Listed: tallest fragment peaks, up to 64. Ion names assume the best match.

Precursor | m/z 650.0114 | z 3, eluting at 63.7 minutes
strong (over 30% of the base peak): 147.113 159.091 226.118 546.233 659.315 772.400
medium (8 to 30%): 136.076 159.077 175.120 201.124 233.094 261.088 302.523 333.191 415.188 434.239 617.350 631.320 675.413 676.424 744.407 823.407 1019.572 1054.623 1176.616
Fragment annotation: 147.113 [y1]; 333.191 [y2]; 434.239 [y3]; 675.413 [y5]; 1176.616 [y10]; 415.188 [b3]; 546.233 [b4]; 659.315 [b5]; 772.400 [b6]; 631.320 [a5]; 744.407 [a6]; 159.077 [int. SA]; 201.124 [int. LS]; 233.094 [int. EM-CO]; 261.088 [int. EM]; 159.091 [Imm-W]
Proposed peptides: {"REEMLLSADEVKITWK": "99%"}
Elemental formula: C86H142N22O27S
Cleavages seen: 8 of 15
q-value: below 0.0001
Order not shown by the fragments: R1-E3, S7-V11, K12-I13

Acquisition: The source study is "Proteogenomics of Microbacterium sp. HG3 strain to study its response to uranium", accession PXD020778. Material from Microbacterium sp. was analysed. Experimental condition: strain: HG3. Proteolysis: trypsin. Mass spectrometer used: Q Exactive HF.